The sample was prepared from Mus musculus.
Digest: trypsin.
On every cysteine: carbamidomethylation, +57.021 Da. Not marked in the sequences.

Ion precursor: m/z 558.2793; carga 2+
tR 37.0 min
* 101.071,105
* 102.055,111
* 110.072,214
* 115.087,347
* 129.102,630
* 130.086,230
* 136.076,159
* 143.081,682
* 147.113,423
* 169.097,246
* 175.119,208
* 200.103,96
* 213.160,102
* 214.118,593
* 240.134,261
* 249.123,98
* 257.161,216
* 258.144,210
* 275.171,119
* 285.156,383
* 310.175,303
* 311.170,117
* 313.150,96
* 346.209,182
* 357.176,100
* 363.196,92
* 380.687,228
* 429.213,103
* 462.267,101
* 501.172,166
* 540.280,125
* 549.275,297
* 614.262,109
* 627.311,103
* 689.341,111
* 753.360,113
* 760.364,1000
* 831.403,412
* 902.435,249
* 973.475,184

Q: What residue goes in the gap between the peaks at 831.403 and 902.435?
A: Subtraction gives 71.032, which matches the residue mass of alanine (A) (71.037).

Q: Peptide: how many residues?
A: It contains 11 residues.

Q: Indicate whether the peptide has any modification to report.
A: No modifications to list.

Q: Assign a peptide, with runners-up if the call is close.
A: AAAAAPNCELK (very strong)

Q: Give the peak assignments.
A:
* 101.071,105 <unassigned>
* 102.055,111 <imm E>
* 110.072,214 <unassigned>
* 115.087,347 <a2>
* 129.102,630 <y1-H2O>
* 130.086,230 <y1-NH3>
* 136.076,159 <unassigned>
* 143.081,682 <b2>
* 147.113,423 <y1>
* 169.097,246 <internal AP>
* 175.119,208 <unassigned>
* 200.103,96 <unassigned>
* 213.160,102 <unassigned>
* 214.118,593 <b3>
* 240.134,261 <internal AAP>
* 249.123,98 <unassigned>
* 257.161,216 <a4>
* 258.144,210 <unassigned>
* 275.171,119 <unassigned>
* 285.156,383 <b4>
* 310.175,303 <unassigned>
* 311.170,117 <internal AAAP>
* 313.150,96 <unassigned>
* 346.209,182 <unassigned>
* 357.176,100 <unassigned>
* 363.196,92 <unassigned>
* 380.687,228 <y6(2+)>
* 429.213,103 <unassigned>
* 462.267,101 <unassigned>
* 501.172,166 <unassigned>
* 540.280,125 <unassigned>
* 549.275,297 <y4>
* 614.262,109 <internal PNCEL>
* 627.311,103 <unassigned>
* 689.341,111 <unassigned>
* 753.360,113 <unassigned>
* 760.364,1000 <y6>
* 831.403,412 <y7>
* 902.435,249 <y8>
* 973.475,184 <y9>